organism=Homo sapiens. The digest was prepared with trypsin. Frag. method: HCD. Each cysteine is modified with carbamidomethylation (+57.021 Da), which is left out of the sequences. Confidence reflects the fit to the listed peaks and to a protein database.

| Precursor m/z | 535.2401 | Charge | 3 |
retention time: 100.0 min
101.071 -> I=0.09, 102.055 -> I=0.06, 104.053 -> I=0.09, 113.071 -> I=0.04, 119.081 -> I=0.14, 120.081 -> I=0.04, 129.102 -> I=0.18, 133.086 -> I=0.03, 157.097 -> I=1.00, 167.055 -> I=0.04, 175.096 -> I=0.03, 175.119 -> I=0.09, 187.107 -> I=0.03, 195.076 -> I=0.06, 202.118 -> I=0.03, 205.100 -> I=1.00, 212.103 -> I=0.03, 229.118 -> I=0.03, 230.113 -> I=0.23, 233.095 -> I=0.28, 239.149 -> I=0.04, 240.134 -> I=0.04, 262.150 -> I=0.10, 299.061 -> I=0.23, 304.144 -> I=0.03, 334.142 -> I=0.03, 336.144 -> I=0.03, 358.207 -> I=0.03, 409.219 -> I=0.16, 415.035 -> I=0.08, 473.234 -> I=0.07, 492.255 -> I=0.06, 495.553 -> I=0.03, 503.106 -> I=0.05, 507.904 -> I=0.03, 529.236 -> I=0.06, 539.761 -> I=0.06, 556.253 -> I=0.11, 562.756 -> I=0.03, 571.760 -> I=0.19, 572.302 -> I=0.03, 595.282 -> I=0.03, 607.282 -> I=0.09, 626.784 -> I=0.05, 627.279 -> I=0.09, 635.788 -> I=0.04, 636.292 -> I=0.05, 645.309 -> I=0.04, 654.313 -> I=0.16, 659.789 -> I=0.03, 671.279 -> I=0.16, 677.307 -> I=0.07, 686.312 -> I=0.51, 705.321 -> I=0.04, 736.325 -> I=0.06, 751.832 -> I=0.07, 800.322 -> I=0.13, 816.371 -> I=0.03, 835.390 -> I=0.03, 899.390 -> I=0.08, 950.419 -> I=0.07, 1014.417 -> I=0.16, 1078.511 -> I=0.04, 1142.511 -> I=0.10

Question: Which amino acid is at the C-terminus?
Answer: Arginine (R)

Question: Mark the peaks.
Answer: 175.119 = y1 +R; 262.150 = y2 +S; 409.219 = y3 +F; 556.253 = y4 +M[Oxidation]; 671.279 = y5 +D; 336.144 = y5++; 800.322 = y6 +E; 899.390 = y7 +V; 1014.417 = y8 +D; 1142.511 = y9 +K; 571.760 = y9++; 635.788 = y10++ +Q; 686.312 = y11++ +T; 751.832 = y12++ +M; 233.095 = b2 +TM; 334.142 = b3 +T; 705.321 = b6 +QKD; 492.255 = y4-CH4SO; 607.282 = y5-CH4SO; 304.144 = y5-CH4SO++; 736.325 = y6-CH4SO; 835.390 = y7-CH4SO; 950.419 = y8-CH4SO; 1078.511 = y9-CH4SO; 539.761 = y9-CH4SO++; 562.756 = y9-H2O++; 626.784 = y10-H2O++; 627.279 = y10-NH3++; 654.313 = y11-CH4SO++; 677.307 = y11-H2O++; 205.100 = a2; 529.236 = prec-H2O+++; 202.118 = internal TQ-CO; 212.103 = internal TQ-H2O; 229.118 = internal VE; 230.113 = internal TQ; 358.207 = internal TQK; 473.234 = internal TQKD; 101.071 = immonium Q; 102.055 = immonium E; 104.053 = immonium M; 120.081 = immonium F; 636.292 = y10++ 13C

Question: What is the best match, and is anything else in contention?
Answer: TMTQKDVEDM[Oxidation]FSR, confident

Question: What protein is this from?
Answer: ELAV-like protein 1 (ELAVL1, Q15717), residues 116 to 128.

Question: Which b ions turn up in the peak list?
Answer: b2, b3 and b6.

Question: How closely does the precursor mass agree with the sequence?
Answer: By calculation the m/z is 535.2412, which means an error of -2.1 ppm.

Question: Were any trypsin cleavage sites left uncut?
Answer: 1 altogether: after K5.